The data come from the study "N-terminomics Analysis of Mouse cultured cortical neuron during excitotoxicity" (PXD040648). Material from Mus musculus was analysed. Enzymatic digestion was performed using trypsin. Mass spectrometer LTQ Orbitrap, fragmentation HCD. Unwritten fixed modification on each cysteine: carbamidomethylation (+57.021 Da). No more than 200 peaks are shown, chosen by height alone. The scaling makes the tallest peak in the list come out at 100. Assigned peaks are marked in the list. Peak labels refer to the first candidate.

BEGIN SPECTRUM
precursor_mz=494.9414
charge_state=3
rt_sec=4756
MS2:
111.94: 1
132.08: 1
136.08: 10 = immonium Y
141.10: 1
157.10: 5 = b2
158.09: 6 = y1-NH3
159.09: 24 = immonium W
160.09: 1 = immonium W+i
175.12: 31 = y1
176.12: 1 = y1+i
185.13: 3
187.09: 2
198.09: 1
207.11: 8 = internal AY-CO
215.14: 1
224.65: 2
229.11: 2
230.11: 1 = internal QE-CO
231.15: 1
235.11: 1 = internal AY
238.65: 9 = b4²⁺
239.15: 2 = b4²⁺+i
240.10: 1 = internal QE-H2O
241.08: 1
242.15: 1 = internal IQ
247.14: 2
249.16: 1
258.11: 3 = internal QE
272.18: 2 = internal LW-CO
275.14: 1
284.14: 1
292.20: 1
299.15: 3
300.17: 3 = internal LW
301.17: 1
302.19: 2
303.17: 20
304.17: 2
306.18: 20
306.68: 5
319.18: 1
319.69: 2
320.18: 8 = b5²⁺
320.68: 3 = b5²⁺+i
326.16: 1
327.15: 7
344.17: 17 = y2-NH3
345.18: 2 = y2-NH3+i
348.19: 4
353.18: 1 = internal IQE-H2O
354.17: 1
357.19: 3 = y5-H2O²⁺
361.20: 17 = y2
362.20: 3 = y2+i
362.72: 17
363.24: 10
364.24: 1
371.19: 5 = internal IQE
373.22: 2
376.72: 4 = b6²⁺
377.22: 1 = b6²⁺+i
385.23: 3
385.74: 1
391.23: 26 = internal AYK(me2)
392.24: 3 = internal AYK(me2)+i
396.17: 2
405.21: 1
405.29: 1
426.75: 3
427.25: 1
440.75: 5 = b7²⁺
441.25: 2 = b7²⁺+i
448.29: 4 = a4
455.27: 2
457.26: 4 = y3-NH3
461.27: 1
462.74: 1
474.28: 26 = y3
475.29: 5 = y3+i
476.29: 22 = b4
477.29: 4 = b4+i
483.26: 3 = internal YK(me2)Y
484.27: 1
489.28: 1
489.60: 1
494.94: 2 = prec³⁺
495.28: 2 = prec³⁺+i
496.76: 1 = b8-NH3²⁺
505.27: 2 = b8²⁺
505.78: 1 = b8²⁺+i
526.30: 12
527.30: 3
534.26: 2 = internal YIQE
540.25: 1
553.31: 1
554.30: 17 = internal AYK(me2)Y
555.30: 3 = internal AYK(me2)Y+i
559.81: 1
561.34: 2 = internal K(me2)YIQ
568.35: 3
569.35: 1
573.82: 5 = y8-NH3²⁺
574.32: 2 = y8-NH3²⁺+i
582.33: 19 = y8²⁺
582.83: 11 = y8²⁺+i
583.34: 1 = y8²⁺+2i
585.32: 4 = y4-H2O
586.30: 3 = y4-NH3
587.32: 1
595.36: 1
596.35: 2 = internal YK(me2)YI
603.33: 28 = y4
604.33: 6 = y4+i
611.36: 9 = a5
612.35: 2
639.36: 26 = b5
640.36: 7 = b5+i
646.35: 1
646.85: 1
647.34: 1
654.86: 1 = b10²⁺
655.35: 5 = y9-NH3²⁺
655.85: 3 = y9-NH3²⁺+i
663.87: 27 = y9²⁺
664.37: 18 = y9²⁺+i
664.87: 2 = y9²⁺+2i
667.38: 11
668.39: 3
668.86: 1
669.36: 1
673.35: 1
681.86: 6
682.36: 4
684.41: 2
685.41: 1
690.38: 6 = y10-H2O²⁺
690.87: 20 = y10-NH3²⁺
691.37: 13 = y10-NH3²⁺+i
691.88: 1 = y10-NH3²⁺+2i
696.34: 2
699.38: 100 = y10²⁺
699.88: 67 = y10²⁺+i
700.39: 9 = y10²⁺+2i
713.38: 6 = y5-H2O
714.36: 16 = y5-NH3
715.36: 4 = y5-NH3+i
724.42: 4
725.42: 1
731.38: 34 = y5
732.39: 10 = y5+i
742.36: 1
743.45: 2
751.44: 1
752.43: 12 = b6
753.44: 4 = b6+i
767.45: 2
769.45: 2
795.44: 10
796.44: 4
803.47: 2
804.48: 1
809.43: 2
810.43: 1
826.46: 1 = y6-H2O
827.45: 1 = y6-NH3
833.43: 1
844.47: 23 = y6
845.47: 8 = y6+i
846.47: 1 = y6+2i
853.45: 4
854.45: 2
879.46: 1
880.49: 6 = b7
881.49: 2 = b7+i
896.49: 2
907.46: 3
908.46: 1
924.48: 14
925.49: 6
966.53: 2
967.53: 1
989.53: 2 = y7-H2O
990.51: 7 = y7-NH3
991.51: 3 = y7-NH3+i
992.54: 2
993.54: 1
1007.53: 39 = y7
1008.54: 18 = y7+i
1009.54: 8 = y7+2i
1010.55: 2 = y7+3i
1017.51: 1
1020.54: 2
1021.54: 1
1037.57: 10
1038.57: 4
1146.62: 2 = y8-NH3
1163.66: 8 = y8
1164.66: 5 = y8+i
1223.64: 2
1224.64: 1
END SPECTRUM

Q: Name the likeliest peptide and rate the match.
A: (me2)-GAYK(me2)YIQELWR - good, 90%

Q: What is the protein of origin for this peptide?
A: Large ribosomal subunit protein eL15 (Rpl15, Q9CZM2), residues 2 to 12.

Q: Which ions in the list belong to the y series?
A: y1, y2, y3, y4, y5, y6, y7, y8, y9 and y10.